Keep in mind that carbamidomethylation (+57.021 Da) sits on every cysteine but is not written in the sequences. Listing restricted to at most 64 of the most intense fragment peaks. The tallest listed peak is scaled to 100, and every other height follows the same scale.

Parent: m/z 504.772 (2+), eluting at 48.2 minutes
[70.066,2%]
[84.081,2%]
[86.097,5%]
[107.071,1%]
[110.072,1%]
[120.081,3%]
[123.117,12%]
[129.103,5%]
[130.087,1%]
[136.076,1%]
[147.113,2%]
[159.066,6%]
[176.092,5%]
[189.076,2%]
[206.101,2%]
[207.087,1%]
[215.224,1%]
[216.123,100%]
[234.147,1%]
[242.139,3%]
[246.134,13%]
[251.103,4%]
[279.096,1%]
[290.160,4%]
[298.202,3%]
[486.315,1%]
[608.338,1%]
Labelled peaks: 129.103: y1-H2O | 86.097: immonium L/I | 120.081: immonium F | 147.113: y1 | 84.081: immonium K-NH3 | 608.338: y6 | 130.087: y1-NH3
Proposed sequence: EGLTFSGVAK
Confidence: 60%
Neutral mass: 1007.529 Da

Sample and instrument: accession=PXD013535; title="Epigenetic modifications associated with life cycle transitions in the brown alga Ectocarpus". Species of origin: Ectocarpus siliculosus. Sample details: strain: Ec32; material: histones from isolated nuclei; extract: acid-extracted histones, SDS-PAGE gel band, protease digest. The digestion used trypsin. MS instrument: Q Exactive HF-X | fragmentation: HCD.